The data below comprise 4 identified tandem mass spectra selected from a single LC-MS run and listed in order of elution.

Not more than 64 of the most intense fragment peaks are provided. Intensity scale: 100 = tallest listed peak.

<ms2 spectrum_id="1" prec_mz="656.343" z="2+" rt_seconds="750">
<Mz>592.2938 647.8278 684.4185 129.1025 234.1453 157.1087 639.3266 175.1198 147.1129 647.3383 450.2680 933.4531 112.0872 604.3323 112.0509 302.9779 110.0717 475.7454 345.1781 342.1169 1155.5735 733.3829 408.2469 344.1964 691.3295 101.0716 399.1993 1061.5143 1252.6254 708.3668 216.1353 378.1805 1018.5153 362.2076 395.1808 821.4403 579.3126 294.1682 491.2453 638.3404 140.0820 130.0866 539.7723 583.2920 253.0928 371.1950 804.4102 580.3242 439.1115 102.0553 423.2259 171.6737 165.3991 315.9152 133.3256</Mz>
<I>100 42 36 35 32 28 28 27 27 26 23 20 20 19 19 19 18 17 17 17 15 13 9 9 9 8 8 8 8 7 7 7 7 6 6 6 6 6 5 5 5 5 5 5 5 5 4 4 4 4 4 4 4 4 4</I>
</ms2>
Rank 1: RHREELEQSK
Probability correct: 99%
Other candidates: none found
Assignments: [(147.1129, "y1"), (234.1453, "y2"), (362.2076, "y3"), (491.2453, "y4"), (604.3323, "y5"), (733.3829, "y6"), (1018.5153, "y8"), (1155.5735, "y9"), (294.1682, "b2"), (450.2680, "b3"), (579.3126, "b4"), (708.3668, "b5"), (821.4403, "b6"), (475.7454, "b7++"), (539.7723, "b8++"), (583.2920, "b9++"), (129.1025, "y1-H2O"), (130.0866, "y1-NH3"), (216.1353, "y2-H2O"), (344.1964, "y3-H2O"), (345.1781, "y3-NH3"), (691.3295, "b5-NH3"), (804.4102, "b6-NH3"), (933.4531, "b7-NH3"), (1061.5143, "b8-NH3"), (647.3383, "precursor-H2O++"), (647.8278, "precursor-NH3++"), (371.1950, "internal-LEQ"), (101.0716, "immonium Q"), (102.0553, "immonium E"), (110.0717, "immonium H"), (112.0872, "immonium R-NH3")]

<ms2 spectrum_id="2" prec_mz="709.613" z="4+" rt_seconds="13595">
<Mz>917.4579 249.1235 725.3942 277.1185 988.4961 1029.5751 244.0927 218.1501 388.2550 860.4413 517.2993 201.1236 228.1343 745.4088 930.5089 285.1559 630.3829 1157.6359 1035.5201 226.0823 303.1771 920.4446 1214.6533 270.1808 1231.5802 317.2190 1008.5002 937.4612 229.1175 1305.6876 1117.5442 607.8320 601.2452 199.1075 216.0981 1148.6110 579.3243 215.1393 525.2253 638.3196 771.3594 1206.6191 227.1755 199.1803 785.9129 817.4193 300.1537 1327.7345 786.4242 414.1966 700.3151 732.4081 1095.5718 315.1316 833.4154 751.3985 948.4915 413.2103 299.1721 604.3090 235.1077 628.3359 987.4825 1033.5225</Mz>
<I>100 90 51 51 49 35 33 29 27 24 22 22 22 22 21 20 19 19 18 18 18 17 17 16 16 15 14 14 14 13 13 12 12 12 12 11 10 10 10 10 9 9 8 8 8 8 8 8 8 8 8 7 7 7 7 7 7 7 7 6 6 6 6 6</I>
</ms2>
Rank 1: FEPTVFRDTLVQGLNEAGDDLEAVAK with an M+1 precursor
Probability correct: 90%
Other candidates: none found
Assignments: [(218.1501, "y2"), (317.2190, "y3"), (388.2550, "y4"), (517.2993, "y5"), (630.3829, "y6"), (745.4088, "y7"), (860.4413, "y8"), (917.4579, "y9"), (988.4961, "y10"), (1117.5442, "y11"), (1231.5802, "y12"), (277.1185, "b2"), (1206.6191, "b10"), (1305.6876, "b11"), (201.1236, "y2-NH3"), (249.1235, "a2"), (199.1075, "internal-PT"), (215.1393, "internal-TL"), (216.0981, "internal-NE-CO"), (226.0823, "internal-NE-H2O"), (228.1343, "internal-VQ"), (229.1175, "internal-DL"), (244.0927, "internal-NE"), (285.1559, "internal-VQG"), (299.1721, "internal-QGL"), (300.1537, "internal-EAV"), (315.1316, "internal-NEA"), (414.1966, "internal-GLNE")]

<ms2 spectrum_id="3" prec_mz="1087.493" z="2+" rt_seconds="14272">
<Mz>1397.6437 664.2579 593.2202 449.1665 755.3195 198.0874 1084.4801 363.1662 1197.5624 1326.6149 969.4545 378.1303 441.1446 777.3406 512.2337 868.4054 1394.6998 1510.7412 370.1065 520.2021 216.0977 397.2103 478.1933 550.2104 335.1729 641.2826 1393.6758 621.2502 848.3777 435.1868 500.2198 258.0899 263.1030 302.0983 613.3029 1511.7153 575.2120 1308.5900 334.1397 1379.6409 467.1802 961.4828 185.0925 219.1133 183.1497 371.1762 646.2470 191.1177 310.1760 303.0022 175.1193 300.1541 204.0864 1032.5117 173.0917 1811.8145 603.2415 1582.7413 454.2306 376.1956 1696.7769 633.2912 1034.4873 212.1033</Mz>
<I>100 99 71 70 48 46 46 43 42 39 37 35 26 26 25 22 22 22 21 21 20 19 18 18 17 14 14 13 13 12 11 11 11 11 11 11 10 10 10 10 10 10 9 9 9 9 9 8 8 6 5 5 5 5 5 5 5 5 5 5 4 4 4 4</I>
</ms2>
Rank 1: (+43.01)-TAFDDAIAELDTLNEDSYK
Probability correct: 99%
Other candidates: none found
Assignments: [(310.1760, "y2"), (397.2103, "y3"), (512.2337, "y4"), (641.2826, "y5"), (755.3195, "y6"), (868.4054, "y7"), (969.4545, "y8"), (1084.4801, "y9"), (1197.5624, "y10"), (1326.6149, "y11"), (1397.6437, "y12"), (1696.7769, "y15"), (1811.8145, "y16"), (216.0977, "b2"), (363.1662, "b3"), (478.1933, "b4"), (593.2202, "b5"), (664.2579, "b6"), (777.3406, "b7"), (848.3777, "b8"), (1308.5900, "y11-H2O"), (1379.6409, "y12-H2O"), (198.0874, "b2-H2O"), (575.2120, "b5-H2O"), (646.2470, "b6-H2O"), (335.1729, "a3"), (191.1177, "internal-AF-CO"), (219.1133, "internal-AF"), (263.1030, "internal-FD"), (300.1541, "internal-DAI"), (302.0983, "internal-DDA"), (334.1397, "internal-AFD"), (378.1303, "internal-FDD"), (449.1665, "internal-AFDD")]

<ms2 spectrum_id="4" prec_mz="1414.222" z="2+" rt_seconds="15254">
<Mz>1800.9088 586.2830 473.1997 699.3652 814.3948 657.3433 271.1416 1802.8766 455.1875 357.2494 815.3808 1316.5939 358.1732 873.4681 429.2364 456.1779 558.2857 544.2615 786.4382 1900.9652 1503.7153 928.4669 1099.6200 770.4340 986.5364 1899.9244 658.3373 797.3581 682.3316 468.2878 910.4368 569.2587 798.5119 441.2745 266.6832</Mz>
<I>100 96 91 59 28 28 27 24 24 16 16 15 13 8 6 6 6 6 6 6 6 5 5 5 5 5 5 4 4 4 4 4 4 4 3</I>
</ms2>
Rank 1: (+43.01)-NLSDLIDLVPSLC(+57.02)EDLLSSVDQPLK with an M+1 precursor
Probability correct: 90%
Other candidates: none found
Assignments: [(357.2494, "y3"), (786.4382, "y7"), (873.4681, "y8"), (986.5364, "y9"), (1099.6200, "y10"), (1503.7153, "y13"), (1800.9088, "y16"), (271.1416, "b2"), (358.1732, "b3"), (473.1997, "b4"), (586.2830, "b5"), (699.3652, "b6"), (814.3948, "b7"), (468.2878, "y4-NH3"), (455.1875, "b4-H2O"), (456.1779, "b4-NH3"), (569.2587, "b5-NH3"), (682.3316, "b6-NH3"), (797.3581, "b7-NH3"), (910.4368, "b8-NH3"), (558.2857, "a5"), (429.2364, "internal-LSDL"), (441.2745, "internal-IDLV")]

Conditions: The sample was taken from Homo sapiens. Sample conditions: material: cell line; strain: COV318. Peptides were produced with trypsin as the protease. These are HCD spectra.